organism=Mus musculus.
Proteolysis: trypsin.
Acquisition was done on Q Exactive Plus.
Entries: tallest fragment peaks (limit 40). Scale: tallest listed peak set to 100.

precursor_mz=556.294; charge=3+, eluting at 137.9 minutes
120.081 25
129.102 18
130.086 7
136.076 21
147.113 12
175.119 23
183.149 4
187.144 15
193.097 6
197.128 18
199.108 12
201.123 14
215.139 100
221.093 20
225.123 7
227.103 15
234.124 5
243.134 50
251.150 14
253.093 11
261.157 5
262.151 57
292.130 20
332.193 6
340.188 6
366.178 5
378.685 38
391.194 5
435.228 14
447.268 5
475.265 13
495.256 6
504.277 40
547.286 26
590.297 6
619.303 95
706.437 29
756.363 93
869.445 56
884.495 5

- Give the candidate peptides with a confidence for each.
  {"KQELEGILHDLESR": "good, 90%"}

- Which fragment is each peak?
  y1 +R 175.12 | y2 +S 262.15 | y3 +E 391.19 | y4 +L 504.28 | y5 +D 619.30 | y6 +H 756.36 | y6++ 378.69 | y7 +L 869.45 | y7++ 435.23 | b2-H2O++ 120.08 | int EL-CO 215.14 | int EL-H2O 225.12 | int EL 243.13 | int LH 251.15 | int HD 253.09 | int LHD 366.18

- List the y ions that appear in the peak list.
  y1, y2, y3, y4, y5, y6 and y7.

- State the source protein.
  Myosin-10 (Myh10, Q4KMN4), residues 99 to 112.